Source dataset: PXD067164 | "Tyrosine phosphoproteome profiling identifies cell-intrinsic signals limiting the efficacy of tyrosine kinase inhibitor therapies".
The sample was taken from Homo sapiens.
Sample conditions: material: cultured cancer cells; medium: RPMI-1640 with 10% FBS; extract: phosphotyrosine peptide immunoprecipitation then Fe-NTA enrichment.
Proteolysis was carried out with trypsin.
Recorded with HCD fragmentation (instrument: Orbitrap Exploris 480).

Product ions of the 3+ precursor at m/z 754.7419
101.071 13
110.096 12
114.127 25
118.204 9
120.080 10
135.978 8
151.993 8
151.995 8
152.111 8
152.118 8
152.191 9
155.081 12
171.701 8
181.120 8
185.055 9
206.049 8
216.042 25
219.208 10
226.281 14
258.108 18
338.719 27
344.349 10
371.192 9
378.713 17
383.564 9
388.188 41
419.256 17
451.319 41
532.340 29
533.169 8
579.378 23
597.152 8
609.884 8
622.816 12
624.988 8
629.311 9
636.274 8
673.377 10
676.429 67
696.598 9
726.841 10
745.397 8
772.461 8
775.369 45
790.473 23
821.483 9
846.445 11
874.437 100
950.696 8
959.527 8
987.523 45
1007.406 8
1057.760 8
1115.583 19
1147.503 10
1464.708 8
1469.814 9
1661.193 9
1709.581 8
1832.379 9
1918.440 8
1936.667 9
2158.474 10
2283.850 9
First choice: (+304.21)-NIY(+79.97)VLQELDNPGAK(+304.21)
Conf.: confident
Modified residues: a TMTpro tag on the N-terminus, phosphorylation on Y3 and a TMTpro tag on K14
Formula: C86[13C]14H163N20[15N]4O32P
Calculated monoisotopic mass: 2261.1954 Da
Explained intensity: 54%
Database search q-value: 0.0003
Taxon: Homo sapiens
Observed mass: 2261.204 Da
Order taken from the database: E7-D9, G12-A13
Fragment ions: {"451.319": "y1", "579.378": "y3", "676.429": "y4", "338.719": "y4^2", "790.473": "y5", "419.256": "b1", "532.340": "b2", "775.369": "b3", "874.437": "b4", "987.523": "b5", "1115.583": "b6", "1469.814": "y11-H2O", "846.445": "a4", "959.527": "a5", "155.081": "int. PG", "258.108": "int. QE", "371.192": "int. LQE", "101.071": "Imm-Q", "216.042": "Imm-Y(ph)"}